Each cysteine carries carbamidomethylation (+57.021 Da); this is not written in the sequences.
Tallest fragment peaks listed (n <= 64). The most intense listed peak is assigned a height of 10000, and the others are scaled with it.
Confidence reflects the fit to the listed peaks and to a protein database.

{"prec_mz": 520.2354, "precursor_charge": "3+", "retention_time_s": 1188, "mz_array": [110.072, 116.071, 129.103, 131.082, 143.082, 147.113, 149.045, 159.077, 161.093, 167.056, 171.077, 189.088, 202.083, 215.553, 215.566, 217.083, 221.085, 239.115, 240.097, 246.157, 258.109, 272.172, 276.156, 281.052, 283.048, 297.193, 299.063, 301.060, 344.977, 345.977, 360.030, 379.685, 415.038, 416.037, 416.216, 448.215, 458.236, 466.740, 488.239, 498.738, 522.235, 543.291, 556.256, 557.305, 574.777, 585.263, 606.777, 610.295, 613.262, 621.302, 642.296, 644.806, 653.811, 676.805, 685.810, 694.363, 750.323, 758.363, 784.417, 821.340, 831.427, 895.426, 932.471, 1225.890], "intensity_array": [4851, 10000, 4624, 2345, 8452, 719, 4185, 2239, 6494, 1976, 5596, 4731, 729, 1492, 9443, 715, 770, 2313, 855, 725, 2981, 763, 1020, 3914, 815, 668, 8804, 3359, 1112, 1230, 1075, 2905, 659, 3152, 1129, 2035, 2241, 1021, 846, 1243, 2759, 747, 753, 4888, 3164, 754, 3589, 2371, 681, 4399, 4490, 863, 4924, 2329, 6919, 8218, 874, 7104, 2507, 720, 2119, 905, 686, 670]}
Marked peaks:
110.07,H immonium
161.09,a2
171.08,b2-H2O
189.09,b2
246.16,y2
258.11,b3-H2O
379.69,y6²⁺
416.22,y7-CH4SO²⁺
448.22,y7²⁺
458.24,y4-CH4SO
466.74,y8-CH4SO²⁺
498.74,y8²⁺
522.24,y4
556.26,y9²⁺
557.31,y5-CH4SO
574.78,y10-CH4SO²⁺
606.78,y10²⁺
610.30,y11-CH4SO²⁺
621.30,y5
642.30,y11²⁺
653.81,y12-CH4SO²⁺
676.81,y12-H2O²⁺
685.81,y12²⁺
694.36,y6-CH4SO
758.36,y6
831.43,y7-CH4SO
895.43,y7
932.47,y8-CH4SO
Matches: {"STSATDTHHVEM[+15.9949]AR": "confident, 99%"}
Modified residues: oxidation on M12; Formula: C61H99N21O25S; Precursor mass error: +0.1 ppm; Intensity explained: 53%; Source protein: Branched-chain alpha-ketoacid dehydrogenase kinase (BCKDK, O14874); Taxon: Homo sapiens; Neutral mass: 1557.684 Da

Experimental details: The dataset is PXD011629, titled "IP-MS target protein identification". Sample conditions: material: SDS-PAGE gel band of immunoprecipitate; treatment: immunoprecipitation with monoclonal antibody; extract: antibody pull-down, in-gel digest. The sample was digested using trypsin. The fragmentation method was HCD.